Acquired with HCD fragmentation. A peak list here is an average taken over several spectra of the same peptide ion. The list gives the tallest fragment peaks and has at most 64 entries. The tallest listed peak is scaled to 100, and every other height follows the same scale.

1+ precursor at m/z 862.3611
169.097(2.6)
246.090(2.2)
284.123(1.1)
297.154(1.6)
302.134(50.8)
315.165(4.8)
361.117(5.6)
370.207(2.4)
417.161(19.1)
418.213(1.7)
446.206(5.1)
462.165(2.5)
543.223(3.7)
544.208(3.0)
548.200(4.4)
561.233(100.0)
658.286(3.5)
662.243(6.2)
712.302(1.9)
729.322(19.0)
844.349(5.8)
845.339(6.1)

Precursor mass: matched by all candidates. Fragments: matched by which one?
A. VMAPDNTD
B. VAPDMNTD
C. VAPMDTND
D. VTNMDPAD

The answer is D. Count the b and y ions that match: 2 for A, 1 for B, 1 for C and 9 for D.

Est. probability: 0.99
Explained peaks:
y3: 302.134
y4: 417.161
y5: 548.200
y6: 662.243
b3: 315.165
b4: 446.206
b5: 561.233
b6: 658.286
b7: 729.322
y3-H2O: 284.123
b5-H2O: 543.223
b5-NH3: 544.208
b7-NH3: 712.302
a4: 418.213
prec-H2O: 844.349
prec-NH3: 845.339
int(PA): 169.097
int(NM): 246.090
int(NMD): 361.117
int(TNMD): 462.165